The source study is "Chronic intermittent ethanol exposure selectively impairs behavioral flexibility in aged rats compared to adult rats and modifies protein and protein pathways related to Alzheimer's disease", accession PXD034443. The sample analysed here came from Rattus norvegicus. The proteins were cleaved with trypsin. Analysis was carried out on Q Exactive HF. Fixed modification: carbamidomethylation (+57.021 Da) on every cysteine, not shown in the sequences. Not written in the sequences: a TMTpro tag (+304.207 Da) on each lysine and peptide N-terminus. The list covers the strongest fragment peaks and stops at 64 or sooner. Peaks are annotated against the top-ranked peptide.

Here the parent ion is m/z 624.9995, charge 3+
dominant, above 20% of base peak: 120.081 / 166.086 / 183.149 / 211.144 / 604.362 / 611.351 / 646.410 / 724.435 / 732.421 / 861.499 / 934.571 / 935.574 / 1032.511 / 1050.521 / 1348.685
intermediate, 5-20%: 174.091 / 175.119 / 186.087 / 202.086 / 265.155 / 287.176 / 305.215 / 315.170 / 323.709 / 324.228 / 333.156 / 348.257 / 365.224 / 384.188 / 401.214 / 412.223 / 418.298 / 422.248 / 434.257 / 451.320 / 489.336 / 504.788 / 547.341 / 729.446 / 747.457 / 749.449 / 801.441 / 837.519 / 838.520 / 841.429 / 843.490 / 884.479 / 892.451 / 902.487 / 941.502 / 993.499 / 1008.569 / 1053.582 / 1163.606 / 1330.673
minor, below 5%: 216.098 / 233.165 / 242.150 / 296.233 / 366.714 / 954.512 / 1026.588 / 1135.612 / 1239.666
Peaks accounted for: 166.086 is y1; 265.155 is y2; 418.298 is b1; 489.336 is b2; 604.362 is b3; 732.421 is b4; 892.451 is b5; 993.499 is b6; 1050.521 is b7; 1163.606 is b8; 1348.685 is b10; 1032.511 is b7-H2O; 1330.673 is b10-H2O; 1135.612 is a8; 333.156 is internal-QGF; 120.081 is Imm-F; 305.215 is whole tag
Putative peptide: LADQCTGLQGFLVF [0.99]
Mods: only the fixed ones
Molecular formula: C79[13C]7H134N18[15N]2O24S
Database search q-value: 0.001
Neutral mass: 1871.977 Da
Specificity: one end was not made by the enzyme